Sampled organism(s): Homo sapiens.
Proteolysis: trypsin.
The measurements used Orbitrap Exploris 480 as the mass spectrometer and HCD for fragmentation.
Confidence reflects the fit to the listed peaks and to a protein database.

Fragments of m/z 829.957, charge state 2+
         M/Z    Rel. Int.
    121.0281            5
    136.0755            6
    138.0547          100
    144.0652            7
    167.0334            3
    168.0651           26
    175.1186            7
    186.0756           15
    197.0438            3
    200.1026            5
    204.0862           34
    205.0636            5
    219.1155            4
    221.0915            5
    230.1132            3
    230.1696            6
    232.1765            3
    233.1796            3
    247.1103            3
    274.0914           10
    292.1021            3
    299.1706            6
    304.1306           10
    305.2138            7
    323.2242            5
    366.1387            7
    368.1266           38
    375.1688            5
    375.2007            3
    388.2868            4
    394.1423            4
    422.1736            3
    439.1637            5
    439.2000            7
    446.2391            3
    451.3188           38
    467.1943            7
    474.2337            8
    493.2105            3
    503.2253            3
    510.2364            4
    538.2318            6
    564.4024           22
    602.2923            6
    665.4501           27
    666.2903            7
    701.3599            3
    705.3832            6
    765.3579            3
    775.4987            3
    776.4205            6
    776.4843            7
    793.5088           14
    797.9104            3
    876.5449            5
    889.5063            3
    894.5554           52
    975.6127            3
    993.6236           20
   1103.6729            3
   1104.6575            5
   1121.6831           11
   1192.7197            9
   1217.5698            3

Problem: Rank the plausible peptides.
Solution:
1) YGM[Oxidation]VAQVTQTLK[TMTpro]: near certain, 99%

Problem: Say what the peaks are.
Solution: 894.56 is y5; 368.13 is b3; 451.32 is y1; 665.45 is y3; 564.40 is y2; 993.62 is y6; 793.51 is y4; 1121.68 is y7; 304.13 is b3-64; 1192.72 is y8; 474.23 is b5-64; 467.19 is b4; 439.20 is a4; 305.21 is cleaved tag; 666.29 is b6; 776.48 is y4-17; 538.23 is b5; 299.17 is int. VAQ; 602.29 is b6-64; 136.08 is immonium Y; 375.17 is int. GM[Oxidation]VA; 1104.66 is y7-17; 205.06 is int. GM[Oxidation]; 221.09 is b2; 200.10 is int. AQ; 876.54 is y5-18; 510.24 is a5; 219.12 is int. M[Oxidation]V-28; 247.11 is int. M[Oxidation]V; 765.36 is b7; 701.36 is b7-64; 1103.67 is y7-18; 230.11 is int. TQ; 775.50 is y4-18; 975.61 is y6-18

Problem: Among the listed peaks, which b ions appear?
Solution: b2, b3, b4, b5, b6 and b7.

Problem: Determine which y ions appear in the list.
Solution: y1, y2, y3, y4, y5, y6, y7 and y8.

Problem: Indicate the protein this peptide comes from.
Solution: Apolipoprotein B-100 (APOB, P04114), residues 276 to 287.

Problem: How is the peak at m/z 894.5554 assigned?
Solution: m/z 894.5554 represents y5, namely the last 5 residues (TQTLK), charge 1+.